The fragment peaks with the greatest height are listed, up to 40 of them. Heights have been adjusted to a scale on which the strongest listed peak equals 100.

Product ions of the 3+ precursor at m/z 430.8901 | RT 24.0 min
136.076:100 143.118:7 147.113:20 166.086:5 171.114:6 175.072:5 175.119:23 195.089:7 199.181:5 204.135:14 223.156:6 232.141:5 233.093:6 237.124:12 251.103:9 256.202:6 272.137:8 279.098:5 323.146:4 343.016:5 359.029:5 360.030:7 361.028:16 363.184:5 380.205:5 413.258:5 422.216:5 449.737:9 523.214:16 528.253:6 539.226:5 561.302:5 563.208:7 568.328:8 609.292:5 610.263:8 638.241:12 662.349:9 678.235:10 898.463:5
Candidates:
1. HTQGDALGGHAVK (fairly high)
Chemical formula: C54H87N19O18
Calculated monoisotopic mass: 1289.6476 Da
Bonds covered: 4 of 12
Precursor neutral mass: 1289.648 Da
Ions assigned:
  147.113 y1
  539.226 b5
  568.328 y6
  610.263 b6

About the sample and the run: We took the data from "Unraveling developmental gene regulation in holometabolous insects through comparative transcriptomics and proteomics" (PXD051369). The sample was sourced from Bombyx mori. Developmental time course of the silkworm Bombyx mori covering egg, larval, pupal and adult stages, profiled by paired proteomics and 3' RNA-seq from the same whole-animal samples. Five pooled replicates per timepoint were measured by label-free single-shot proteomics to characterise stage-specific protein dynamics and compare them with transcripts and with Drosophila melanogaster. Sample conditions: material: whole animal; time: pupa, day 3 post-pupation; stage: pupa. Proteins were digested with trypsin. Mass spectrometer Orbitrap Exploris 480, fragmentation HCD.